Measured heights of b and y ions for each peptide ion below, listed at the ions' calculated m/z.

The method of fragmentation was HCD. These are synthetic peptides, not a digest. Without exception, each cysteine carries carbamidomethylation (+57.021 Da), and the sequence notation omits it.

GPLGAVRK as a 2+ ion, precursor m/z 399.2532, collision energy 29
147.113;586 [y1]
155.081;917 [b2]
268.166;48 [b3]
370.742;130 [y7^2]
473.319;180 [y4]
530.341;999 [y5]
643.425;470 [y6]

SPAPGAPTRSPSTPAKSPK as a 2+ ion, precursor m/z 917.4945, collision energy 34
147.113;220 [y1]
185.092;444 [b2]
244.166;999 [y2]
256.129;259 [b3]
331.198;894 [y3]
353.182;35 [b4]
410.203;36 [b5]
459.293;117 [y4]
481.241;148 [b6]
604.307;60 [b13^2]
627.382;285 [y6]
677.378;39 [y13^2]
688.352;62 [b15^2]
728.430;32 [y7]
752.399;154 [b16^2]
789.934;680 [y16^2]
795.915;960 [b17^2]
825.452;136 [y17^2]
835.442;89 [b9]
844.442;79 [b18^2]
873.979;87 [y18^2]
912.515;64 [y9]
922.474;97 [b10]
999.547;42 [y10]
1106.559;57 [b12]
1207.607;402 [b13]
1353.749;202 [y13]
1375.696;177 [b15]
1424.786;26 [y14]
1481.807;47 [y15]
1503.791;512 [b16]
1578.860;159 [y16]
1590.823;172 [b17]
1649.897;52 [y17]

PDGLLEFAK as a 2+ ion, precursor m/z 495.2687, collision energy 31
147.113;202 [y1]
213.087;329 [b2]
218.150;200 [y2]
270.108;273 [b3]
365.218;364 [y3]
383.193;145 [b4]
494.261;241 [y4]
496.277;62 [b5]
607.345;369 [y5]
625.319;119 [b6]
720.429;72 [y6]
772.388;46 [b7]
777.451;670 [y7]
843.425;8 [b8]
892.477;999 [y8]

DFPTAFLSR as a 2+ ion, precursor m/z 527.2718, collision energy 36
175.119;104 [y1]
261.655;4 [y4^2]
262.151;77 [y2]
263.103;59 [b2]
375.235;135 [y3]
396.224;295 [y7^2]
522.303;338 [y4]
593.341;820 [y5]
694.388;999 [y6]
791.441;923 [y7]

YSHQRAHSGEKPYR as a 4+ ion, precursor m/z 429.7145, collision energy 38
175.119;663 [y1]
218.121;202 [y3^2]
336.664;75 [b5^2]
338.182;386 [y2]
375.201;58 [y6^2]
418.717;74 [y7^2]
435.235;999 [y3]
443.565;63 [y11^3]
484.228;54 [b8^2]
489.252;138 [y12^3]
518.262;115 [y13^3]
563.330;170 [y4]
664.845;203 [y11^2]
749.394;138 [y6]
836.426;214 [y7]

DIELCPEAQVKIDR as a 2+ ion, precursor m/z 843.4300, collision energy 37
175.119;219 [y1]
229.118;639 [b2]
290.146;55 [y2]
358.161;682 [b3]
403.230;69 [y3]
415.248;27 [y7^2]
471.245;83 [b4]
479.769;14 [y8^2]
528.296;147 [y9^2]
531.325;115 [y4]
608.311;56 [y10^2]
630.393;84 [y5]
631.276;6 [b5]
664.853;3 [y11^2]
729.375;3 [y12^2]
758.452;74 [y6]
829.489;224 [y7]
958.532;75 [y8]
1055.584;999 [y9]
1215.615;315 [y10]
1328.699;98 [y11]
1457.742;38 [y12]

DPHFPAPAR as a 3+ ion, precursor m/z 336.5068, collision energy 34
172.108;156 [y3^2]
175.119;633 [y1]
213.087;13 [b2]
246.156;216 [y2]
249.111;29 [b4^2]
297.637;24 [b5^2]
343.209;999 [y3]
350.146;368 [b3]
414.246;56 [y4]
497.214;312 [b4]
511.299;35 [y5]
594.267;15 [b5]
658.367;8 [y6]

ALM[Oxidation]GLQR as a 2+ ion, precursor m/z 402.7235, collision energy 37
175.119;419 [y1]
185.128;249 [b2]
303.178;212 [y2]
310.663;12 [y5^2]
332.164;15 [b3]
367.205;3 [y6^2]
416.262;108 [y3]
473.283;999 [y4]
620.318;262 [y5]
733.403;4 [y6]

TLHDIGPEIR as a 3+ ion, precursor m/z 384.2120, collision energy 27
175.119;312 [y1]
234.116;202 [b4^2]
257.653;999 [y4^2]
286.164;197 [y5^2]
288.203;680 [y2]
352.198;205 [b3]
417.246;812 [y3]
467.225;849 [b4]
468.749;243 [y8^2]
514.298;809 [y4]
571.320;421 [y5]
637.330;488 [b6]